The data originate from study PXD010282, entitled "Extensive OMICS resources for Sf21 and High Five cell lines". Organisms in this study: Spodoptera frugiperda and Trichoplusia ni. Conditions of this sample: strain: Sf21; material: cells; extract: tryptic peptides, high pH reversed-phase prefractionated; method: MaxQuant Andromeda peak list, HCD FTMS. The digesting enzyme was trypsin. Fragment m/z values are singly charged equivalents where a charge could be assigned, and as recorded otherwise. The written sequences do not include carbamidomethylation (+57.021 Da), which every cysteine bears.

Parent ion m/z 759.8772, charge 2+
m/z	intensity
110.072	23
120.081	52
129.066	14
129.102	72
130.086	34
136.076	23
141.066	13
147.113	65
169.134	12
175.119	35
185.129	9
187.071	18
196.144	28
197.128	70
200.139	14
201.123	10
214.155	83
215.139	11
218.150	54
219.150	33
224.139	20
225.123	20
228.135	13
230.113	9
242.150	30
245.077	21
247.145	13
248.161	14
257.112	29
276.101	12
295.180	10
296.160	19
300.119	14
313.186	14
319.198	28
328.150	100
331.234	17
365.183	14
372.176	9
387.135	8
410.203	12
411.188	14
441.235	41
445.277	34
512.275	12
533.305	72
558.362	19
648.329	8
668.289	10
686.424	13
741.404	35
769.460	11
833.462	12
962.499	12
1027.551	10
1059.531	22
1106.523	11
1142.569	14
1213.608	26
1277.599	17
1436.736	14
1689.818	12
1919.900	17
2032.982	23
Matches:
1. QLADEEM[Oxidation]QLNIAK: confident, 99%
Modifications: oxidation on M7; Theoretical neutral mass: 1517.7396 Da; Precursor error: +0.2 ppm; Bonds covered: 10 of 12; Observed mass: 1517.740 Da; Order not fixed by the main ion series: Q1-L2, D4-E5
Assigned peaks: 147.113 y1; 218.150 y2; 331.234 y3; 445.277 y4; 558.362 y5; 686.424 y6; 833.462 y7; 962.499 y8; 1277.599 y11; 242.150 b2; 313.186 b3; 129.102 y1-H2O; 130.086 y1-NH3; 200.139 y2-H2O; 201.123 y2-NH3; 769.460 y7-CH4SO; 1142.569 y10-CH4SO; 1213.608 y11-CH4SO; 224.139 b2-H2O; 225.123 b2-NH3; 295.180 b3-H2O; 296.160 b3-NH3; 410.203 b4-H2O; 411.188 b4-NH3; 668.289 b6-H2O; 214.155 a2